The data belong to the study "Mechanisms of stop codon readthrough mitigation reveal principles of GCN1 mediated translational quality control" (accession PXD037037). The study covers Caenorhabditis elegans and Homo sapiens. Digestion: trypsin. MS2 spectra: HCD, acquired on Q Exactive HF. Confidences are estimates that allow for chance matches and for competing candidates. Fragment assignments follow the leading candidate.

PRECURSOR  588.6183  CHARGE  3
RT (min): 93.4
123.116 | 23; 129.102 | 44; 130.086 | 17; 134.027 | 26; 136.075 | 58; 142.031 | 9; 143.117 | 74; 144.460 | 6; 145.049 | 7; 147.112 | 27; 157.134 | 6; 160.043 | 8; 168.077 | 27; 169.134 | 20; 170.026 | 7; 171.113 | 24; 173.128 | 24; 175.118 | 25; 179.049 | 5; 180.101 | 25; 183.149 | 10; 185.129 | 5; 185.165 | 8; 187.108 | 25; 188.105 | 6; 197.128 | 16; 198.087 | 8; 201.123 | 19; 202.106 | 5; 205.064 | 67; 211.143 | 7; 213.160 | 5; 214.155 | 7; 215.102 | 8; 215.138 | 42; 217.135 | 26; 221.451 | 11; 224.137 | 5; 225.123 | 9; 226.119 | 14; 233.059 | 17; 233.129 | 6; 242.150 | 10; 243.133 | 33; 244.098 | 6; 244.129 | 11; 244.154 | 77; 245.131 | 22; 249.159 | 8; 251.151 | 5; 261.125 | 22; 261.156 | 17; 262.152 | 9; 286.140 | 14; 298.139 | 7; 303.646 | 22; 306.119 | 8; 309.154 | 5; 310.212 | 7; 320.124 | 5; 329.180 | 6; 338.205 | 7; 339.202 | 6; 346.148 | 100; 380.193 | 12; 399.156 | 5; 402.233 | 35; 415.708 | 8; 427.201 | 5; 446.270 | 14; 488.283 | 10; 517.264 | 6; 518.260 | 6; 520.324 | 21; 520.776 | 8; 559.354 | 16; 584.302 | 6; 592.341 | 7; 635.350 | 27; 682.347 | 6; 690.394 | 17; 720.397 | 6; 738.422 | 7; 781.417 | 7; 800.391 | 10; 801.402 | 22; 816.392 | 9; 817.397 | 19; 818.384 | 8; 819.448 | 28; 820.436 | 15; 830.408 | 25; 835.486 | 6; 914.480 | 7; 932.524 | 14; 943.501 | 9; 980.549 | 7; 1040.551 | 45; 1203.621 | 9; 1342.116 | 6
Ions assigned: no assignments
Suggested sequence: no confident match
Neutral mass: 1762.833 Da